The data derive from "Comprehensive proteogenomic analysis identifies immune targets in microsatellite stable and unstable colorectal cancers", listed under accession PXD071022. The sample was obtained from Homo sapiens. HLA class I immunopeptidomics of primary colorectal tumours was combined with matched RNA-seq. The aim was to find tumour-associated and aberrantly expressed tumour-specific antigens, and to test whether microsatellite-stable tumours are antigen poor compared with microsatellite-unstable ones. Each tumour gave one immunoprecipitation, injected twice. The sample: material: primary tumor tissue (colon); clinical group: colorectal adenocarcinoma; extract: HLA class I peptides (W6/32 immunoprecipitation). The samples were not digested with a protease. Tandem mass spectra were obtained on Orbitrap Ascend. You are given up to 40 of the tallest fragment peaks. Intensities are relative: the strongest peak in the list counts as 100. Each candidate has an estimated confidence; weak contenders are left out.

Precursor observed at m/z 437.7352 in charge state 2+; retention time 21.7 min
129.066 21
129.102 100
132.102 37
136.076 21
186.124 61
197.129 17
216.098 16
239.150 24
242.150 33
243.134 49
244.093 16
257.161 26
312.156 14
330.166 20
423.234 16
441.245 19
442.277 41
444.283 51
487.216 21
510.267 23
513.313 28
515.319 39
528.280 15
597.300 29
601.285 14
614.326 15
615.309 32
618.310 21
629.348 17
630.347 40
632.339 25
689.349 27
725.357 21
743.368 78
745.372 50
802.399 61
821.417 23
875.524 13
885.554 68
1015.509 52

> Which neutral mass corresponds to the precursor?
With 1.00728 as the proton mass, (m/z − 1.00728) × 2 = 873.456 Da.

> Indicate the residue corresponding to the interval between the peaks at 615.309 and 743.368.
Delta = 128.059; match: glutamine (Q) (residue mass 128.059).

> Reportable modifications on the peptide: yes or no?
The answer is no.

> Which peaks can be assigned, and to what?
y1 = 132.102, y6 = 618.310, y7 = 689.349, b2 = 186.124, b3 = 257.161, b5 = 441.245, b6 = 528.280, b7 = 615.309, b8 = 743.368, y2-18 = 242.150, y2-17 = 243.134, y3-17 = 330.166, y6-17 = 601.285, b3-18 = 239.150, b5-18 = 423.234, b6-18 = 510.267, b7-18 = 597.300, b8-18 = 725.357, int(PSSSQ) = 487.216

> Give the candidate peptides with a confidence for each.
GKAPSSSQL, 99%

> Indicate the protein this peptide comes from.
Ubiquitin carboxyl-terminal hydrolase 40 (USP40, Q9NVE5), residues 834 to 842.

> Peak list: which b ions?
b2, b3, b5, b6, b7 and b8.

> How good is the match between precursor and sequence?
The expected m/z is 437.7351, making the error +0.3 ppm.

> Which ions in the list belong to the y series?
y1, y6 and y7.